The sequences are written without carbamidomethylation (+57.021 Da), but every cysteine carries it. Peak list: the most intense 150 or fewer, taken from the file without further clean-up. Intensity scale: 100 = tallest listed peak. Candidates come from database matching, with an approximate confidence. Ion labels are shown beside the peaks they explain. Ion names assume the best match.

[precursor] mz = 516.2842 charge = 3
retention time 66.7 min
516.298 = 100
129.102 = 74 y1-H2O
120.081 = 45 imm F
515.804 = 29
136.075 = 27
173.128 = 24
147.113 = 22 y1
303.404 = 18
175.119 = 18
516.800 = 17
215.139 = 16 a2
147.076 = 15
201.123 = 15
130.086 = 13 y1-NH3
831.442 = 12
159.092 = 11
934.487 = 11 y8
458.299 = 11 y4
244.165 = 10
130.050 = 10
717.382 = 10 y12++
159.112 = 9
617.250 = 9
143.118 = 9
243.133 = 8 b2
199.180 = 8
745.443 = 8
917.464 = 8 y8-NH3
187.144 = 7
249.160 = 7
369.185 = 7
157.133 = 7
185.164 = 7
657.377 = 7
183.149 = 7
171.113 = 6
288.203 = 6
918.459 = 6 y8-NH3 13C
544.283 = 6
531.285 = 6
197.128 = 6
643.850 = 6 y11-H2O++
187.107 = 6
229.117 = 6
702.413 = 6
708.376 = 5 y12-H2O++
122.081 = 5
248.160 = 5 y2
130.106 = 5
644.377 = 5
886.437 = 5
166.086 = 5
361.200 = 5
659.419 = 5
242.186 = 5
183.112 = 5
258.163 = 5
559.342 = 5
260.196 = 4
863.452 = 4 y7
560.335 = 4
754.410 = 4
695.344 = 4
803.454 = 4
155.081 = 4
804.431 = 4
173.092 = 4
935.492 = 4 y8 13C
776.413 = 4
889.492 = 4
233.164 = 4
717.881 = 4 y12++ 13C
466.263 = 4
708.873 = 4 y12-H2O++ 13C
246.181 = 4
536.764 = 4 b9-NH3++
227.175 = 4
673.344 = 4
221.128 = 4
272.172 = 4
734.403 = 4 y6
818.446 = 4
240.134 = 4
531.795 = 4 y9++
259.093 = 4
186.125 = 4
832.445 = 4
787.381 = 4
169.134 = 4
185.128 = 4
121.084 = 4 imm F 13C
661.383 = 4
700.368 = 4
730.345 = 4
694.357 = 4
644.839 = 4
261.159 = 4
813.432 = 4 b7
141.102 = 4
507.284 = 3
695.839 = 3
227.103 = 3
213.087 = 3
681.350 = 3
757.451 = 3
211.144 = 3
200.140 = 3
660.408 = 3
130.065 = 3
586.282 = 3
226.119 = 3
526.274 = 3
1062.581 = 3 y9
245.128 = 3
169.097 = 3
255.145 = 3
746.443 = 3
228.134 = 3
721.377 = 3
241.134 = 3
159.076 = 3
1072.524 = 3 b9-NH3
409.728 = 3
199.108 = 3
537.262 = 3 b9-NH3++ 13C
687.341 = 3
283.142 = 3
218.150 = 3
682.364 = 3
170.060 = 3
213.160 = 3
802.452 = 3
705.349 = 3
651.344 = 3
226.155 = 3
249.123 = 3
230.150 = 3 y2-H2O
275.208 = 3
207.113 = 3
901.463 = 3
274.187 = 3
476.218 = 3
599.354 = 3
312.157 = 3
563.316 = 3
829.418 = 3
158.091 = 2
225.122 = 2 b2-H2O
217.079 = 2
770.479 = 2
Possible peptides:
* IEELKAEFEPLTK, probability 0.99
Formula: C71H115N15O23
Calculated monoisotopic mass: 1545.8290 Da
Precursor mass error: +1.1 ppm
Matched intensity: 28%
Bond coverage: 9 of 12
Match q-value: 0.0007
Neutral mass: 1545.831 Da
Residues whose order the peaks leave open: E3-L4, F8-E9, P10-L11

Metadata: The peptides come from proteins digested with trypsin. Frag. method: HCD.